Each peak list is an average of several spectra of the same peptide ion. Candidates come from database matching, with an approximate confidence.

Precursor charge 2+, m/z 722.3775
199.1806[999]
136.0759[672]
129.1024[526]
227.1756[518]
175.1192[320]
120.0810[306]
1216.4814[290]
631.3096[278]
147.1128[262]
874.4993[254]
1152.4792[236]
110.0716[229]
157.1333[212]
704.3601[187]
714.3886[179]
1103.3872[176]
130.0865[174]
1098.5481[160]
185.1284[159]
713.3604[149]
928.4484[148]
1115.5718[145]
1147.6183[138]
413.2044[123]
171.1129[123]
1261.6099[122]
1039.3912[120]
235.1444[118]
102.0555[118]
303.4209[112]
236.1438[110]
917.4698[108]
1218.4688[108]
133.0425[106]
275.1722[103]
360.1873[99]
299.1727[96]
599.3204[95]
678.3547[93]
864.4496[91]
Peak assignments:
ion	m/z
y1-H2O	129.1024
y1	147.1128
y1-NH3	130.0865
y10-NH3	1098.5481
b5	713.3604
y10	1115.5718
a1	102.0555
y8	917.4698
y3	275.1722
Hits:
* EK(pam)PTWLEVDAGK | 90%
Monoisotopic mass: 1442.7405 Da
Cleavages seen: 5 of 11

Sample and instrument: The sample under study is from Escherichia coli. Peptide fragmentation: HCD.